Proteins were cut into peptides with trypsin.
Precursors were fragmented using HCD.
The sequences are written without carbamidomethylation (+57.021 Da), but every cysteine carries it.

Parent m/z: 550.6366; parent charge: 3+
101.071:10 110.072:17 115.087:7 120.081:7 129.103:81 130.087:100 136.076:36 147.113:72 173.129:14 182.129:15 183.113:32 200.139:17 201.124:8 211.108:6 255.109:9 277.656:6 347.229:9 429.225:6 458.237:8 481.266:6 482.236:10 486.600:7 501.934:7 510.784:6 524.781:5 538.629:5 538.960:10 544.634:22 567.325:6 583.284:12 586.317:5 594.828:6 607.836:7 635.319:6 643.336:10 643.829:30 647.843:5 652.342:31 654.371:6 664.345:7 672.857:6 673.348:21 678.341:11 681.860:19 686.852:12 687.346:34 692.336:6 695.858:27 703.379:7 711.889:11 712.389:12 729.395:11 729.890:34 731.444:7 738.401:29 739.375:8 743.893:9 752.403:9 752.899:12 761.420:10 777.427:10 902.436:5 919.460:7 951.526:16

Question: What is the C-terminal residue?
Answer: Lysine, written K.

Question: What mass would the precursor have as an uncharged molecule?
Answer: (m/z − 1.00728) × 3 = 1648.888 Da.

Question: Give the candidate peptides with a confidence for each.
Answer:
1. QVDRTVGYLRDSIK (near certain, 99%)

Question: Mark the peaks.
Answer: [(101.071, "a1"), (129.103, "y1-H2O"), (130.087, "y1-NH3"), (136.076, "imm Y"), (147.113, "y1"), (173.129, "internal TV-CO"), (183.113, "internal TV-H2O"), (200.139, "a2"), (201.124, "internal TV"), (211.108, "b2-NH3"), (347.229, "y3"), (482.236, "b4-NH3"), (544.634, "precursor-H2O^3"), (567.325, "y10-H2O^2"), (583.284, "b5-NH3"), (586.317, "b10-NH3^2"), (594.828, "b10^2"), (643.336, "b11-H2O^2"), (643.829, "b11-NH3^2"), (652.342, "b11^2"), (654.371, "y11^2"), (686.852, "b12-H2O^2"), (687.346, "b12-NH3^2"), (695.858, "b12^2"), (703.379, "y12-NH3^2"), (711.889, "y12^2"), (712.389, "y12^2 M+1"), (731.444, "y6"), (739.375, "b7-NH3"), (743.893, "b13-NH3^2"), (752.403, "b13^2"), (752.899, "b13^2 M+1"), (761.420, "y13^2"), (902.436, "b8-NH3"), (919.460, "b8"), (951.526, "y8")]

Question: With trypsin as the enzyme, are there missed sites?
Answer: The count is 2, after R4 and R10.

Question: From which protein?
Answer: Ectonucleotide pyrophosphatase/phosphodiesterase family member 7 (Enpp7, Q3TIW9), residues 215 to 228.